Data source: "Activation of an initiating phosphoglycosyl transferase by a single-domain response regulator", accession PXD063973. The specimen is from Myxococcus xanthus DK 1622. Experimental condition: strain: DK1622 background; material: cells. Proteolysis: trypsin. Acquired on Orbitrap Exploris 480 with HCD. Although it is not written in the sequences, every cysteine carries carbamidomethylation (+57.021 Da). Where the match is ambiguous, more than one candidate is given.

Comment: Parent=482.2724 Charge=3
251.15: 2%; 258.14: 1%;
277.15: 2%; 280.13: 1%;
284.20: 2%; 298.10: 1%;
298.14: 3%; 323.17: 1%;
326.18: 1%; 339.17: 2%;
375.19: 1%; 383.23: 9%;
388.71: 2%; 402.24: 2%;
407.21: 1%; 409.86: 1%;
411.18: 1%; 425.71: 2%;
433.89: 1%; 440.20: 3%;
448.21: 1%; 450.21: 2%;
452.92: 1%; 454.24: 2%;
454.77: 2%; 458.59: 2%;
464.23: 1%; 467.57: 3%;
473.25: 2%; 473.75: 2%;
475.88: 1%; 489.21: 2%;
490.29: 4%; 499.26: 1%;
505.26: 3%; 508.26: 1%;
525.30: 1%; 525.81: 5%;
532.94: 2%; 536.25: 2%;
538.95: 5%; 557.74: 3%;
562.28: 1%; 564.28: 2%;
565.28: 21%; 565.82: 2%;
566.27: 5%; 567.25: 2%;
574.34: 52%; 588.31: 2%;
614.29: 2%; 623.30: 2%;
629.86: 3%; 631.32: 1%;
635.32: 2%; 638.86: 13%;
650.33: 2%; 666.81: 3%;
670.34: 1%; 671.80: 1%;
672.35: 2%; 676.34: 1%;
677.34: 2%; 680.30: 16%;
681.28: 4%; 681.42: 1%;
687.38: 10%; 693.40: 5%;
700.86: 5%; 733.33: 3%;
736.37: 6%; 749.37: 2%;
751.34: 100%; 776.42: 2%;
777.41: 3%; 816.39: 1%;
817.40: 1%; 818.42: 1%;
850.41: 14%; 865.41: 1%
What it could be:
- APEPAAARPVAAPAR: 90%
Modified residues: none
Chemical formula: C63H105N21O18
Calculated mass: 1443.7946 Da
Error: +0.5 ppm
Intensity explained: 27%
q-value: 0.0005
Taxon: Myxococcus xanthus
Observed mass: 1443.795 Da
Stretches of unproven order: A7-R15
Peak identities: 454.77 = y9^2+; 490.29 = y10^2+; 525.81 = y11^2+; 574.34 = y12^2+; 383.23 = y12^3+; 638.86 = y13^2+; 687.38 = y14^2+; 458.59 = y14^3+; 298.14 = b3; 326.18 = y3-17; 629.86 = y13-18^2+; 280.13 = b3-18
Looks chimeric with: IVADGTTMR, 2+, precursor 482.25. Ions: 284.20 = b3; 407.21 = y3; 508.26 = y4; 565.28 = y5; 680.30 = y6; 751.34 = y7; 850.41 = y8